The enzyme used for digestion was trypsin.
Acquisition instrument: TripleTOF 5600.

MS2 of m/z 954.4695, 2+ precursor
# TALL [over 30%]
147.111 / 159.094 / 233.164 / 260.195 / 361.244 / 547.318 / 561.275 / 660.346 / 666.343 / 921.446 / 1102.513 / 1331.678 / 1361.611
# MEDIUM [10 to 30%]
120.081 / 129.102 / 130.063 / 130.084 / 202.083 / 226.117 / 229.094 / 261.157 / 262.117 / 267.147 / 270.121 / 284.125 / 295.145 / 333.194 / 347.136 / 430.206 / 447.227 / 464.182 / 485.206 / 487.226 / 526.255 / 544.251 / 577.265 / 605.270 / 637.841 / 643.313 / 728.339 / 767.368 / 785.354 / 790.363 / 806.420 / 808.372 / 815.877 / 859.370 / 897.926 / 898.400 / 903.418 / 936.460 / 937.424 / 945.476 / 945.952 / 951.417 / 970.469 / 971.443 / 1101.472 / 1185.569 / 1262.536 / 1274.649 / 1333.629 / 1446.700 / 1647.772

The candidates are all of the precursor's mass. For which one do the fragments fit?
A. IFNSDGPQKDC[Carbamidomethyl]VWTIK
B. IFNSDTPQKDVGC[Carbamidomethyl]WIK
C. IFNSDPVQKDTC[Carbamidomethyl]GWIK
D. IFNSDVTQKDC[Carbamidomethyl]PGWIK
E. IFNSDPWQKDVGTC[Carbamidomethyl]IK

Candidate A. The b and y ions that match come to 18 for A, 11 for B, 10 for C, 10 for D and 10 for E.

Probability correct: 99%
Labelled peaks: imm(F) at 120.081; y1-H2O at 129.102; y1-NH3 at 130.084; y1 at 147.111; imm(W) at 159.094; NS internal at 202.083; PQ internal at 226.117; a2 at 233.164; y2 at 260.195; b2 at 261.157; FN internal at 262.117; y3 at 361.244; y4 at 547.318; b5 at 577.265; y11++ at 666.343; PQKDC[Carbamidomethyl]V internal at 728.339; y13++ at 767.368; y6 at 806.420; b14-H2O++ at 815.877; y15++ at 897.926; y7 at 921.446; p-NH3++ at 945.952; b9-NH3 at 970.469; b10 at 1102.513; b11 at 1262.536; y10 at 1274.649; y11 at 1331.678; b12 at 1361.611; y12 at 1446.700; y14 at 1647.772